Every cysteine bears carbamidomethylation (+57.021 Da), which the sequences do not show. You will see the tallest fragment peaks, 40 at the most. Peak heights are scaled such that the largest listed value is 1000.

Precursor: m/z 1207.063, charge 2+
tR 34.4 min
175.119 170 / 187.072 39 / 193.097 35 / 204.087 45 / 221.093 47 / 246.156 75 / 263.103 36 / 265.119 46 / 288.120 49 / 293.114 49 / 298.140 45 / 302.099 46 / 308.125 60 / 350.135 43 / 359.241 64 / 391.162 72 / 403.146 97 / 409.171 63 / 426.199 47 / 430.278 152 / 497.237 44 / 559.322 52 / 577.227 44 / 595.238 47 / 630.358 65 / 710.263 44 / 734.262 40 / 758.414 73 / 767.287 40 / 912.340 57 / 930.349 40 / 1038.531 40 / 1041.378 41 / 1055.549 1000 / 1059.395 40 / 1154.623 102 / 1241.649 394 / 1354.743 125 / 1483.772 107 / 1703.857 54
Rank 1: SGYTGEDGYEISVPAEQAEALAR
How sure: 0.99
Competing matches: none
PTMs: none | Molecular formula: C103H157N27O40 | Calculated mass: 2412.1081 Da | Cleavages seen: 17 of 22 | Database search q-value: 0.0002 | Protein's organism: Vibrio anguillarum
Assigned peaks:
175.119 y1
187.072 internal-GE
193.097 internal-GY-CO
221.093 internal-GY
246.156 y2
265.119 internal-YT
288.120 internal-TGE
293.114 internal-YE
298.140 internal-PAE
302.099 internal-GED
308.125 b3
350.135 internal-GYE
359.241 y3
391.162 b4-H2O
403.146 internal-TGED
409.171 b4
426.199 internal-PAEQ
430.278 y4
497.237 internal-PAEQA
559.322 y5
577.227 b6-H2O
595.238 b6
630.358 y6
710.263 b7
758.414 y7
767.287 b8
912.340 b9-H2O
930.349 b9
1038.531 y10-NH3
1041.378 b10-H2O
1055.549 y10
1059.395 b10
1154.623 y11
1241.649 y12
1354.743 y13
1483.772 y14
1703.857 y16

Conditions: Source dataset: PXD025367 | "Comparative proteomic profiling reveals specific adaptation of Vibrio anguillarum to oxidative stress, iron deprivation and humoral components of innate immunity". Species of origin: Vibrio anguillarum. The study examines how the fish pathogen Vibrio anguillarum adapts its proteome to conditions mimicking vibriosis: growth phase, oxidative stress, iron limitation and exposure to salmon serum (complement). Cell pellets and secretomes were profiled by label-free proteomics. The enzyme used for digestion was trypsin. Acquisition: HCD on Q Exactive.